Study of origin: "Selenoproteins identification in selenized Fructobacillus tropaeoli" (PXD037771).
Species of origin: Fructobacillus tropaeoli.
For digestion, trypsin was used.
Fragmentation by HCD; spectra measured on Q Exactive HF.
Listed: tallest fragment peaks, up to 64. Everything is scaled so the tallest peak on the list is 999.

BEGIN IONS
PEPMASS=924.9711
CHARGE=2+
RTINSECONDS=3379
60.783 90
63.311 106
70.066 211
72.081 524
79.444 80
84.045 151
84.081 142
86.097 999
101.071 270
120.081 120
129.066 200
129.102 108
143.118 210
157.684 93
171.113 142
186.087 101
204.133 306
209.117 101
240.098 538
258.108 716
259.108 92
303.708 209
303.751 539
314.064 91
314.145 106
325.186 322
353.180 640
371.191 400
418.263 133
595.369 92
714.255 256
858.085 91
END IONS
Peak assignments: 204.133 [y2], 418.263 [y4], 258.108 [b2], 371.191 [b3], 129.102 [y1-H2O], 240.098 [b2-H2O], 353.180 [b3-H2O], 143.118 [internal LG-CO], 171.113 [internal LG], 72.081 [immonium V], 84.045 [immonium E-H2O], 84.081 [immonium K-NH3], 86.097 [immonium L/I], 101.071 [immonium Q]
Suggested sequence: EQLVNEQAYLDQTLGK (90%)
Chemical formula: C80H129N21O29 | Bonds covered: 4 of 15 | Precursor neutral mass: 1847.928 Da | Order not shown by the fragments: E1-Q2, V4-Q12, T13-L14, G15-K16